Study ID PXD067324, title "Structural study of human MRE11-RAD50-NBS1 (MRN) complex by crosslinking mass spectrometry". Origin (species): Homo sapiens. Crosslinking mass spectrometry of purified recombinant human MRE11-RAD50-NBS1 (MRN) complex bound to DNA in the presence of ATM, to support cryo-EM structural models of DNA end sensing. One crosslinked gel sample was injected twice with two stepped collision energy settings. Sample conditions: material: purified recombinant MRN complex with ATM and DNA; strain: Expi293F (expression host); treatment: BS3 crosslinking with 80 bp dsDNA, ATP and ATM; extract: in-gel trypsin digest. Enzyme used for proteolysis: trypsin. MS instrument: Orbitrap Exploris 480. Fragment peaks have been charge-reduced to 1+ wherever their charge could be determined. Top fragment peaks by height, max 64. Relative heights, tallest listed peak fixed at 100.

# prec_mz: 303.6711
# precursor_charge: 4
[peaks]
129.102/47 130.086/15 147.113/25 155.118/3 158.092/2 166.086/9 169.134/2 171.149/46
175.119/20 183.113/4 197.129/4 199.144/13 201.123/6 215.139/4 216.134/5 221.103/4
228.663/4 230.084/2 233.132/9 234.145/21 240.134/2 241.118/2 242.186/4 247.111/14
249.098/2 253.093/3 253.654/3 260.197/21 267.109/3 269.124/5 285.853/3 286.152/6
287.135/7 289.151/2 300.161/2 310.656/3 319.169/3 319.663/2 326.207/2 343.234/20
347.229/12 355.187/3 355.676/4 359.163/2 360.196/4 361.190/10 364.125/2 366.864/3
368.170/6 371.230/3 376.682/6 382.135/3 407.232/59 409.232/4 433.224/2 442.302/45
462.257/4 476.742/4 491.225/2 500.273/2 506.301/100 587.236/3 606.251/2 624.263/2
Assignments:
129.102,y1-18
130.086,y1-17
147.113,y1
216.134,y2-18
234.145,y2
242.186,b2
289.151,b7^3
300.161,y5^2
343.234,a3
347.229,y3
355.676,y6-18^2
366.864,y9^3
371.230,b3
433.224,b7^2
462.257,y4
476.742,y8-18^2
Leading candidate: LKEIEHN(deam)LSK
Estimated confidence: 99%
Modifications: deamidation on N7
Calculated monoisotopic mass: 1210.6558 Da
Precursor mass error: -0.4 ppm
Explained intensity: 27%
Bond coverage: 8 of 9
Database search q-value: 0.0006
Source protein: DNA repair protein RAD50 (RAD50, Q92878)
Protein positions: 255-264
Measured neutral mass: 1210.655 Da
Order not shown by the fragments: I4-E5